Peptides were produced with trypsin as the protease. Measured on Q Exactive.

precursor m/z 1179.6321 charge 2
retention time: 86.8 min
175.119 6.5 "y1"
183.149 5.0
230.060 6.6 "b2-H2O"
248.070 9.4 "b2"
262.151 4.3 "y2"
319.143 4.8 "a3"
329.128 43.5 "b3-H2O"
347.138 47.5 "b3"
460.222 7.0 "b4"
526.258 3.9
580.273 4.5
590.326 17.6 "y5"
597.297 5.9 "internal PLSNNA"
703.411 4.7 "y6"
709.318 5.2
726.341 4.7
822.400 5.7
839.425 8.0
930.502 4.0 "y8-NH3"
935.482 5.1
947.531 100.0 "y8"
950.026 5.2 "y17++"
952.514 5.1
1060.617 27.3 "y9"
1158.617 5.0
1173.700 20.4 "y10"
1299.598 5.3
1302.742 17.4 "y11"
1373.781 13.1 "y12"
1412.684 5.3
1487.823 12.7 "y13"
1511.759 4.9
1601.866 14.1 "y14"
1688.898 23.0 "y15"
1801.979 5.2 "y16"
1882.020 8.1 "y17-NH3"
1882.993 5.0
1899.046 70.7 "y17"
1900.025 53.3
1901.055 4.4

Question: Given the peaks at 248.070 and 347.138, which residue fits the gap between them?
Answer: The step is 99.068; valine (V) has residue mass 99.068 and matches it.

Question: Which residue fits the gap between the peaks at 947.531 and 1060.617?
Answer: The gap is 113.086, which matches leucine or isoleucine (L/I), residue mass 113.084.

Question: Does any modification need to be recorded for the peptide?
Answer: Yes, namely carbamidomethylation on C1.

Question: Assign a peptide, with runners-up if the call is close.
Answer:
#1 C[Carbamidomethyl]SVLPLSNNAELLPFISQISR: high, 99%

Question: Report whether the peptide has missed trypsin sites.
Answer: None were missed.

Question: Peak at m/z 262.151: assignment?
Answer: Assignment for m/z 262.151: y2, i.e. the last 2 residues (SR), charge 1+.